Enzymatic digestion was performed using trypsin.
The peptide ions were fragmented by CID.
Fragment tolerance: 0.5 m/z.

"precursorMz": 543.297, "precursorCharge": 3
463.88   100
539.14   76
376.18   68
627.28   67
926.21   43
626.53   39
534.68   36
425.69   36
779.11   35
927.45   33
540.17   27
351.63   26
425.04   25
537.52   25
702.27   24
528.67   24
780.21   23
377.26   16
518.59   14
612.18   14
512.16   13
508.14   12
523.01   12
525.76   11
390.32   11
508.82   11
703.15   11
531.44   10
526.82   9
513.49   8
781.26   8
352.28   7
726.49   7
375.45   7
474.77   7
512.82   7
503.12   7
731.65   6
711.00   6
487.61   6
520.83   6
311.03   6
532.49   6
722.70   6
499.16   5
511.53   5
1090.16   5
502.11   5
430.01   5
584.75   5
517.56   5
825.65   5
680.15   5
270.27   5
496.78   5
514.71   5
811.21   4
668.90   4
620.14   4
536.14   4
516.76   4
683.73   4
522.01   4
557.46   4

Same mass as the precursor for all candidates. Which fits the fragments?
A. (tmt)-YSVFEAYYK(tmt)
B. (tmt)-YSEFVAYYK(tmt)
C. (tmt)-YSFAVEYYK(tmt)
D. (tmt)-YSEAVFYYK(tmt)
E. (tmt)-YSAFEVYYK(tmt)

D. A count of matched b and y ions gives 8 for A, 6 for B, 7 for C, 10 for D and 6 for E.

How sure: 95%
Fragment ions: y3 2+ 351.63 | y1 376.18 | y1 isotope 377.26 | b5 2+ 390.32 | y4 2+ 425.69 | b6 2+ 463.88 | y5 2+ 474.77 | p-H2O 3+ 537.52 | y2 539.14 | y2 isotope 540.17 | b8 2+ 627.28 | b4 680.15 | y3 702.27 | y3 isotope 703.15 | b5 779.11 | b6 926.21